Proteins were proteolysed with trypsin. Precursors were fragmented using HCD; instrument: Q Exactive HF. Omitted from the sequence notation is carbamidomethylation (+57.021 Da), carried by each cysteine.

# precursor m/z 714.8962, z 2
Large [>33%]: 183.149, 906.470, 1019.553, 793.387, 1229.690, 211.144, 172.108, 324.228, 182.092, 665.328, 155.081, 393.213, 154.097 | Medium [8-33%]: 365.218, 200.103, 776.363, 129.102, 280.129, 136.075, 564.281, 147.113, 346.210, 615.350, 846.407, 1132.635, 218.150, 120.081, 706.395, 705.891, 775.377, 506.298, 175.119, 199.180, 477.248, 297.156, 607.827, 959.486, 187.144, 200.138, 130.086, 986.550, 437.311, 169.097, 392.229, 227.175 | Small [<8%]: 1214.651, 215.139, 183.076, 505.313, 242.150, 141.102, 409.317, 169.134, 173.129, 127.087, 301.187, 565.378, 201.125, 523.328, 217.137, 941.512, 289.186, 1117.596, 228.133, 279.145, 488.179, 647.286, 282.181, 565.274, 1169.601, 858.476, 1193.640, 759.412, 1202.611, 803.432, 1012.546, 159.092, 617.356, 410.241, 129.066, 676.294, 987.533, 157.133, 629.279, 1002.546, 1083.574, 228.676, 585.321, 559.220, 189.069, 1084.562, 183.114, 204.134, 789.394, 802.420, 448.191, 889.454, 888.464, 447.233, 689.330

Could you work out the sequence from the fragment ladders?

Converting the precursor at m/z 714.8962 (2+) to neutral mass gives 1427.778 Da.

The y ladder begins at 19.018 (water plus a proton) and is read from the C-terminus:
y1 147.113: +128.095 = K
y2 218.150: +71.037 = A
y3 289.186: +71.036 = A
y4 346.210: +57.024 = G
y5 477.248: +131.038 = M
y6 564.281: +87.033 = S
y7 665.328: +101.047 = T
y8 793.387: +128.059 = Q
y9 906.470: +113.083 = L/I
y10 1019.553: +113.083 = L/I
y11 1132.635: +113.082 = L/I
y12 1229.690: +97.055 = P
Subtract the last y ion from the whole peptide (MH+): 199.10 = a gap, perhaps A + Q

b series from the N-terminal end, starting value H+ (1.007):
b2 200.103: +199.096 = a gap, perhaps A + Q
b3 297.156: +97.053 = P
b4 410.241: +113.085 = L/I
b5 523.328: +113.087 = L/I

Partial sequence: {199.096}PLLLQTSMGAAK. Any L could be I.

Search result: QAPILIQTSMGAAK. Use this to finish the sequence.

Gap 199.096 -> QA (199.096)
Total: 1427.781 Da calculated, 1427.778 Da from the precursor.

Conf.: 0.99
Interpreted peaks: 129.07: internal-GA, 129.10: y1-H2O, 130.09: y1-NH3, 141.10: internal-AP-CO, 147.11: y1, 169.10: internal-AP, 172.11: a2, 182.09: b2-H2O, 183.08: b2-NH3, 183.15: internal-PI-CO, 189.07: internal-MG, 199.18: internal-IL-CO, 200.10: b2, 200.14: y2-H2O, 201.13: y2-NH3, 211.14: internal-PI, 218.15: y2, 227.18: internal-IL, 242.15: internal-IQ, 279.15: b3-H2O, 280.13: b3-NH3, 282.18: internal-API, 289.19: y3, 297.16: b3, 324.23: internal-PIL, 346.21: y4, 392.23: b4-H2O, 393.21: b4-NH3, 410.24: b4, 437.31: internal-PILI, 477.25: y5, 505.31: b5-H2O, 506.30: b5-NH3, 523.33: b5, 564.28: y6, 615.35: y12^2+, 665.33: y7, 705.89: parent-H2O^2+, 706.40: parent-H2O^2+ isotope, 775.38: y8-H2O, 776.36: y8-NH3, 793.39: y8, 888.46: y9-H2O, 906.47: y9, 1019.55: y10, 1132.64: y11, 1193.64: b12-H2O, 1229.69: y12